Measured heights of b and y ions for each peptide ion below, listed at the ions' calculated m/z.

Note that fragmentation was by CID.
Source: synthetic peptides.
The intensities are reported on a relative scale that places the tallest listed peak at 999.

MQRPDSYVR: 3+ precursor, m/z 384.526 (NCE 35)
137.597 1 y2 2+
175.119 20 y1
208.607 14 b3 2+
219.129 6 y3 2+
257.134 4 b4 2+
260.106 43 b2
262.645 9 y4 2+
274.187 46 y2
314.647 62 b5 2+
320.158 20 y5 2+
358.163 17 b6 2+
368.685 456 y6 2+
416.207 66 b3
437.251 45 y3
439.695 18 b7 2+
446.735 571 y7 2+
489.229 4 b8 2+
510.765 999 y8 2+
524.283 82 y4
628.287 21 b5
639.310 13 y5
715.319 5 b6
736.362 18 y6
878.383 2 b7
892.464 1 y7

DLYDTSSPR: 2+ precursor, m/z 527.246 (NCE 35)
175.119 9 y1
229.118 261 b2
272.172 167 y2
274.145 1 y5 2+
359.204 209 y3
392.182 211 b3
413.190 224 y7 2+
446.236 220 y4
469.733 30 y8 2+
507.209 124 b4
547.283 197 y5
608.256 172 b5
662.310 548 y6
695.288 140 b6
782.320 86 b7
825.374 999 y7
879.373 2 b8
938.458 1 y8

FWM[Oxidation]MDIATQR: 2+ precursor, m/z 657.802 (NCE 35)
303.178 59 y2
334.155 307 b2
352.190 8 y6 2+
404.225 361 y3
475.262 554 y4
481.190 299 b3
491.228 97 y8 2+
584.268 196 y9 2+
588.346 233 y5
612.231 97 b4
703.373 319 y6
727.258 172 b5
834.414 695 y7
840.342 279 b6
911.379 222 b7
981.449 999 y8
1012.427 51 b8
1140.485 39 b9
1167.529 4 y9

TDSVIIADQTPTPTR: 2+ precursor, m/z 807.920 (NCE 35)
276.167 62 y2
304.114 25 b3
373.219 264 y3
403.182 80 b4
458.230 28 y8 2+
474.267 33 y4
493.749 22 y9 2+
516.266 260 b5
550.291 21 y10 2+
571.320 999 y5
606.833 39 y11 2+
629.350 206 b6
656.367 27 y12 2+
672.367 468 y6
700.388 334 b7
757.396 52 y14 2+
800.426 109 y7
815.415 54 b8
915.453 494 y8
943.473 214 b9
986.490 691 y9
1044.521 508 b10
1099.574 513 y10
1141.573 34 b11
1212.658 196 y11
1242.621 221 b12
1311.727 14 y12
1339.674 33 b13
1398.759 13 y13
1440.722 72 b14

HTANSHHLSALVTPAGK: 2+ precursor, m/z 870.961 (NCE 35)
275.171 47 y3
310.151 9 b3
372.224 999 y4
422.250 11 y9 2+
424.194 59 b4
449.718 27 b8 2+
473.272 617 y5
478.792 2 y10 2+
493.234 59 b9 2+
511.226 78 b5
528.752 108 b10 2+
547.322 23 y11 2+
572.340 209 y6
585.294 130 b11 2+
615.851 31 y12 2+
634.828 163 b12 2+
648.285 217 b6
659.367 36 y13 2+
685.352 411 b13 2+
685.424 411 y7
716.389 67 y14 2+
733.879 42 b14 2+
751.907 543 y15 2+
756.461 185 y8
769.397 225 b15 2+
785.344 287 b7
797.908 352 b16 2+
802.431 676 y16 2+
843.493 484 y9
898.428 319 b8
956.578 340 y10
985.460 75 b9
1056.497 221 b10
1093.636 421 y11
1169.581 306 b11
1230.695 142 y12
1268.649 952 b12
1317.727 125 y13
1369.697 549 b13
1431.770 115 y14
1466.750 6 b14
1502.807 131 y15
1537.787 10 b15
1594.808 13 b16
1603.855 7 y16

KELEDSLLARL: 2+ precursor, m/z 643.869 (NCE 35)
258.145 118 b2
288.203 90 y2
293.208 1 y5 2+
308.153 11 b5 2+
359.240 261 y3
371.229 127 b3
394.237 1 y7 2+
408.211 1 b7 2+
472.324 411 y4
500.271 119 b4
515.301 5 y9 2+
578.322 999 b10 2+
585.408 228 y5
615.298 485 b5

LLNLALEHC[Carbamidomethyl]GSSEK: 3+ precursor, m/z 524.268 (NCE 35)
147.113 1 y1
182.097 1 y3 2+
225.613 4 y4 2+
227.175 637 b2
254.124 1 y5 2+
276.155 9 y2
334.139 8 y6 2+
341.218 267 b3
363.187 13 y3
402.669 255 y7 2+
450.219 14 y4
452.766 25 b8 2+
454.302 163 b4
467.190 145 y8 2+
507.241 88 y5
523.732 1 y9 2+
525.340 1 b5
532.781 7 b9 2+
559.251 999 y10 2+
561.292 23 b10 2+
604.808 17 b11 2+
615.793 705 y11 2+
638.424 36 b6
648.324 12 b12 2+
667.272 97 y6
672.814 151 y12 2+
712.846 11 b13 2+
767.466 10 b7
804.331 92 y7
904.525 6 b8
933.373 39 y8
1046.457 28 y9
1117.494 13 y10
1230.578 1 y11

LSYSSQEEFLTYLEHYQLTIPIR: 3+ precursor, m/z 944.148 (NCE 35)
288.203 29 y2
300.197 6 y5 2+
356.739 29 y6 2+
364.187 68 b3
385.256 444 y3
420.769 4 y7 2+
451.219 192 b4
498.340 218 y4
502.300 76 y8 2+
538.251 77 b5
570.830 184 y9 2+
599.388 334 y5
635.351 310 y10 2+
666.309 158 b6
691.893 545 y11 2+
712.472 268 y6
773.425 705 y12 2+
795.352 229 b7
823.949 580 y13 2+
840.530 269 y7
880.491 999 y14 2+
914.425 212 b15 2+
924.395 128 b8
954.025 642 y15 2+
1003.594 266 y8
1059.986 85 b17 2+
1071.463 93 b9
1116.528 94 b18 2+
1140.652 233 y9
1184.547 156 b10
1269.695 173 y10
1272.121 68 b21 2+
1285.595 111 b11
1359.177 183 y22 2+
1382.779 97 y11
1448.658 30 b12
1545.842 32 y12
1561.742 28 b13
1690.785 19 b14
1759.974 8 y14
1827.844 7 b15